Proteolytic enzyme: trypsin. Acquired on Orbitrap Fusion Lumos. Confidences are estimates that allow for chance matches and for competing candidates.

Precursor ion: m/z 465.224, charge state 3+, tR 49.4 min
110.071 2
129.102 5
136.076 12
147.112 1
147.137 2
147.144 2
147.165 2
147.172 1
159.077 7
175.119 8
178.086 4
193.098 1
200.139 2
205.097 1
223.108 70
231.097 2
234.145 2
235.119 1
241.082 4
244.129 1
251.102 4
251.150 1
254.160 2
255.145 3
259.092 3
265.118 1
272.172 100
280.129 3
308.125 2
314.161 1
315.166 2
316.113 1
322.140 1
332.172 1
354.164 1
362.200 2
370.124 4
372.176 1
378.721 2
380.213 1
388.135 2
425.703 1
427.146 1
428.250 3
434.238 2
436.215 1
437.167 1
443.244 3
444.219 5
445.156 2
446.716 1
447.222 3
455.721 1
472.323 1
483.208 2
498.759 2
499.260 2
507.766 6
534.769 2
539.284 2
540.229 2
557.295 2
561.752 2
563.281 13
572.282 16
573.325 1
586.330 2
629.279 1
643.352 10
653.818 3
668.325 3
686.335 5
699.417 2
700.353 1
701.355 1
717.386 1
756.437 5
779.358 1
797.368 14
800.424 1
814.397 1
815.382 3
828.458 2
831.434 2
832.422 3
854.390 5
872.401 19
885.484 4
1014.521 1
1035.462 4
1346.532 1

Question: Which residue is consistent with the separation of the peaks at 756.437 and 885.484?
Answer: The difference is 129.047, which corresponds to glutamate (E), residue mass 129.043.

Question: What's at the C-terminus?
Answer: Residue: arginine (R).

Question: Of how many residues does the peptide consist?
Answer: Peptide length = 11 residues.

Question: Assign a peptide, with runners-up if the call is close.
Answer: SYEEELAKD(cam)PR
Estimated confidence: 0.85
Not ruled out: none

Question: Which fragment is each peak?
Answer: {"y2": 272.172, "a2": 223.108, "y9(2+)": 572.282, "y9-18(2+)": 563.281, "imm(Y)": 136.076, "y5": 643.352, "y1": 175.119, "y8(2+)": 507.766, "y6": 756.437, "y3": 444.219, "b2": 251.102, "internal EE-18": 241.082, "y7": 885.484, "internal EEE-18": 370.124, "internal EE": 259.092, "y10(2+)": 653.818, "y2-17": 255.145, "y7(2+)": 443.244, "y8-18(2+)+i": 499.260, "y8-18(2+)": 498.759, "internal EEE": 388.135, "y6(2+)": 378.721, "y7-18(2+)": 434.238, "y2-18": 254.160, "internal AK": 200.139, "internal EE-28": 231.097, "b9(2+)": 561.752, "internal EEL-18": 354.164, "y10(3+)": 436.215, "y8": 1014.521, "internal EEL": 372.176}